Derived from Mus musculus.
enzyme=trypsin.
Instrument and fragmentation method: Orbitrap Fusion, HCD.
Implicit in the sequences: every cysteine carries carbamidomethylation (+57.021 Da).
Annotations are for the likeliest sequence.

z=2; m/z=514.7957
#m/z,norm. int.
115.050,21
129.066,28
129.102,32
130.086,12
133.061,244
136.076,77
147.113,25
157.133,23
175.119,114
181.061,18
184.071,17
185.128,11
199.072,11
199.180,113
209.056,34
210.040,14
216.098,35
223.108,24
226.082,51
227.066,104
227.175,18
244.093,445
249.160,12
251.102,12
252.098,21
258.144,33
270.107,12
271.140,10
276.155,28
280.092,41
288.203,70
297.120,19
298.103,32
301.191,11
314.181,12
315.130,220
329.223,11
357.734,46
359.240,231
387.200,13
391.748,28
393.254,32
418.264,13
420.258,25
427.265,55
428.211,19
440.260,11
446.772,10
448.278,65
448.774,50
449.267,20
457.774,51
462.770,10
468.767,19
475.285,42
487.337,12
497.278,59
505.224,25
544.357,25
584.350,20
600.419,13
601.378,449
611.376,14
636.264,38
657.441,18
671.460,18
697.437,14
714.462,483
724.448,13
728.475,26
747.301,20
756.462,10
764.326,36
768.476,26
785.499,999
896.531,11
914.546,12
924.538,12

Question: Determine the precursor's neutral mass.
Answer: Subtract 1.00728 from the m/z and multiply the result by 2: 1027.577 Da.

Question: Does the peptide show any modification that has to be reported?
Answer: Yes: a diglycine remnant of ubiquitin on K5.

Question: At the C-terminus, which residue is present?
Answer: The residue is arginine (R).

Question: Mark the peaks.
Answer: {"y1": 175.119, "y2": 288.203, "y3": 359.240, "y4": 601.378, "y4++": 301.191, "y5": 714.462, "y5++": 357.734, "y6": 785.499, "y6++": 393.254, "b2": 244.093, "b3": 315.130, "b4": 428.211, "y4-NH3": 584.350, "y5-NH3": 697.437, "y6-NH3": 768.476, "y7-NH3": 896.531, "y7-NH3++": 448.774, "b2-H2O": 226.082, "b2-NH3": 227.066, "b3-H2O": 297.120, "b3-NH3": 298.103, "a2": 216.098, "int. AL-CO": 157.133, "int. AL": 185.128, "int. K(+114.04)A": 314.181, "int. ALK(+114.04)": 427.265}

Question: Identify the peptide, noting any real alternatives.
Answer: DQALK(+114.04)ALR
Confidence: high, 99%

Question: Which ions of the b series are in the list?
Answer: b2, b3 and b4.